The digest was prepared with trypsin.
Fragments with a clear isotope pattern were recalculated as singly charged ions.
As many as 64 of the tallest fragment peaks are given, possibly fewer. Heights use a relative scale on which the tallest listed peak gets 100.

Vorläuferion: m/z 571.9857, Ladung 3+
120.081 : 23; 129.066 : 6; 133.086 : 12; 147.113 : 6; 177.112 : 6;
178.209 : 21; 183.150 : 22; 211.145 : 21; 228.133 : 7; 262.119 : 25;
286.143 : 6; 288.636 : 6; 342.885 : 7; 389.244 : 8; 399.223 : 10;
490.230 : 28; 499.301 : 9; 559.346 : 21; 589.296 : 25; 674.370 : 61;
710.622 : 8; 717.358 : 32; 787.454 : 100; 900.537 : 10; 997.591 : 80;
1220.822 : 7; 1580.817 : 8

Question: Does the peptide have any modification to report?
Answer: No modification to report.

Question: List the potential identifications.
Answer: FNIDVQPLIDGLIEK (almost certain)

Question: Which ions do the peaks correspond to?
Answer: 120.081 = Imm-F | 147.113 = y1+ | 183.150 = internal PL-CO | 211.145 = internal PL | 228.133 = internal NI | 262.119 = b2+ | 286.143 = internal IDG | 389.244 = y3+ | 399.223 = internal LIDG | 490.230 = b4+ | 499.301 = y9++ | 559.346 = y5+ | 589.296 = b5+ | 674.370 = y6+ | 717.358 = b6+ | 787.454 = y7+ | 900.537 = y8+ | 997.591 = y9+

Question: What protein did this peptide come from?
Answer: Protein diaphanous isoform X2 (LOC118280235, A0A9R0E408, Spodoptera frugiperda), residues 432 to 446 (not unique: other genes encoding it, 2).